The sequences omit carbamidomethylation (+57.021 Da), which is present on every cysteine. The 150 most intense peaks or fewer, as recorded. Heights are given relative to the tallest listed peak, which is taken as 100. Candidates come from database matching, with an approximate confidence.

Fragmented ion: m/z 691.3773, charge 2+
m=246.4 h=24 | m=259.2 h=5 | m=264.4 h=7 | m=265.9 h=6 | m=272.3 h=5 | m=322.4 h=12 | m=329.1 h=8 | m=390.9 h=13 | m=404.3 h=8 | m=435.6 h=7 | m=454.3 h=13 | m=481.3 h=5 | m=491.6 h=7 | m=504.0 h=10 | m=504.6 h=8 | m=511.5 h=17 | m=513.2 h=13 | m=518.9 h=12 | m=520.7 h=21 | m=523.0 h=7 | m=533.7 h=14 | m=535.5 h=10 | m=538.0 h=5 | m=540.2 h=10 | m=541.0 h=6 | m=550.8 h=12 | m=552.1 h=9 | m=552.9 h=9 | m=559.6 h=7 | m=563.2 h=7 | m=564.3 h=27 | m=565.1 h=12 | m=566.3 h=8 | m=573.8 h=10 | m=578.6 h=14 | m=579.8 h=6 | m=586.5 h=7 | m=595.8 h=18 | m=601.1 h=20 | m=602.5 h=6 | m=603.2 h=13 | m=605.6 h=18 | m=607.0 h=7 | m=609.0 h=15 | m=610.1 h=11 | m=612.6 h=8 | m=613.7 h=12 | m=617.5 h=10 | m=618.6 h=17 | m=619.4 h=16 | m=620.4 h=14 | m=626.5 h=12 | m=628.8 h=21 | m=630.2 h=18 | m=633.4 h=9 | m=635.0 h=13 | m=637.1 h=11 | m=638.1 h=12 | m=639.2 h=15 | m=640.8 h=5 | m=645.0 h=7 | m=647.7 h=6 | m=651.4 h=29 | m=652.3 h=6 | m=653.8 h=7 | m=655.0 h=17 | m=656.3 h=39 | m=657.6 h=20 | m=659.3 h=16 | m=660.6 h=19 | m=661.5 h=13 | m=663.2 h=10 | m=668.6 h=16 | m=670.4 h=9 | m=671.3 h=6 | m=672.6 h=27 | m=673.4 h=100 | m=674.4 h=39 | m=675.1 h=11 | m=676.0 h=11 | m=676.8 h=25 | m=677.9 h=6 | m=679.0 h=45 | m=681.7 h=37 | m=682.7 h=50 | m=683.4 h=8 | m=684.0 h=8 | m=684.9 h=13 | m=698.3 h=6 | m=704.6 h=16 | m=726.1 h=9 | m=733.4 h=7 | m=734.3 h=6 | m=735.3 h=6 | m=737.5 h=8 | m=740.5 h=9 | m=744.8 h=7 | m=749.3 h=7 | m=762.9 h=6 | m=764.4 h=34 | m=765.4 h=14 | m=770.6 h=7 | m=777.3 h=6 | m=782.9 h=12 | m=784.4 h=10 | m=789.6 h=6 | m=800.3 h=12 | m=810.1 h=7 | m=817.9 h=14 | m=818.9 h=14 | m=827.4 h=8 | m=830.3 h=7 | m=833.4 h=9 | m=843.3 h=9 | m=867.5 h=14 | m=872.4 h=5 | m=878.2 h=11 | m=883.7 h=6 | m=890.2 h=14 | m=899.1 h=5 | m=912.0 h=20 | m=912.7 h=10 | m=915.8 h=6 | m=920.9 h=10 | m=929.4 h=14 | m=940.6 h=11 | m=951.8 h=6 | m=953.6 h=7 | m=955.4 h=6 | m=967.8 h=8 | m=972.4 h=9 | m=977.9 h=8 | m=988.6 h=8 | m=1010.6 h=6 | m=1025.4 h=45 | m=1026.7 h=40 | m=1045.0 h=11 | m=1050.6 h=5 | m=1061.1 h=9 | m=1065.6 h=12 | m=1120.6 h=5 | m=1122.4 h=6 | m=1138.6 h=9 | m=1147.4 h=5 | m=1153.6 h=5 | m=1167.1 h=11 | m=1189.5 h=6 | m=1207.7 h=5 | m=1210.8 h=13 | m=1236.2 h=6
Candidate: TAAINFISELFR, 0.99
PTMs: none
Calculated mass: 1380.7402 Da
Matched intensity: 13%
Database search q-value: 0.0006
Organism: Ceratopteris richardii
Labelled peaks: 454.3 b5-NH3; 564.3 y4; 565.1 y4 M+1; 640.8 y11 2+; 651.4 y5; 652.3 y5 M+1; 682.7 precursor-H2O 2+; 764.4 y6; 765.4 y6 M+1; 1025.4 y8; 1120.6 y9-H2O; 1138.6 y9; 1207.7 b11

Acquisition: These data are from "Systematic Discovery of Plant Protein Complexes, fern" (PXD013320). The sample comes from Ceratopteris richardii. Sample details: run type: fraction series; material: frond extract; extract: native extract, size exclusion chromatography. Protein cleavage by trypsin. Acquisition was done on Orbitrap Fusion. Fragment masses are of low resolution, good to about 0.5 m/z.